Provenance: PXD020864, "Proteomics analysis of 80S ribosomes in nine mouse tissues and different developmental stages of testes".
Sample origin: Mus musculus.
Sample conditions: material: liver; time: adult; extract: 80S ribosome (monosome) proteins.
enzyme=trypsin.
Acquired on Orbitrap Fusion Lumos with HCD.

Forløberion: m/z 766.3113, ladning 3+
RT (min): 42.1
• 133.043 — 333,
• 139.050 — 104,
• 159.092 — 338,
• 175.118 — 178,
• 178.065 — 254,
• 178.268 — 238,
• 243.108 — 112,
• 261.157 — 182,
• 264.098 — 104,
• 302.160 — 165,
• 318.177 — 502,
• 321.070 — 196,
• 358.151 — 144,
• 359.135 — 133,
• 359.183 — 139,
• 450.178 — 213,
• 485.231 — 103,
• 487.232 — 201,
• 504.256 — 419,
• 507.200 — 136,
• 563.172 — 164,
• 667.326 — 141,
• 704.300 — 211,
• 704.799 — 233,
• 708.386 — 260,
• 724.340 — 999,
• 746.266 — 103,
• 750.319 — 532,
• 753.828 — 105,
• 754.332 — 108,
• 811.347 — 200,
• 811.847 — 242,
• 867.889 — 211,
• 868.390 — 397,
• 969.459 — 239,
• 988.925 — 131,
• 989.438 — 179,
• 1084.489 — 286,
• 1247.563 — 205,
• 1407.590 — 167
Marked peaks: 175.118 y(1) +R | 708.386 y(6) | 969.459 y(8) +TC[+57.0215] | 485.231 y(8)++ | 1084.489 y(9) +D | 1247.563 y(10) +Y | 1407.590 y(11) +C[+57.0215] | 704.300 y(11)++ | 753.828 y(12)++ +V | 811.347 y(13)++ +D | 867.889 y(14)++ +L | 988.925 y(16)++ +NQ | 321.070 b(2) +C[+57.0215]C[+57.0215] | 563.172 b(4) +NQ | 133.043 a(1) | 243.108 internal GAN | 704.799 y(11)++ isotope | 754.332 y(12)++ isotope | 811.847 y(13)++ isotope | 868.390 y(14)++ isotope
Top hit: C[+57.0215]C[+57.0215]NQLDVC[+57.0215]YDTC[+57.0215]GANKYR
Match probability: 99%
Competing matches: none
Mods: carbamidomethylation on C1, carbamidomethylation on C2, carbamidomethylation on C8 and carbamidomethylation on C12
Chemical formula: C91H141N29O33S4
Precursor mass error: -0.4 ppm
Matched intensity: 44%
Bonds covered: 10 of 17
Precursor neutral mass: 2295.912 Da
Order not fixed by the main ion series: N3-Q4, T11-C12, G13-Y17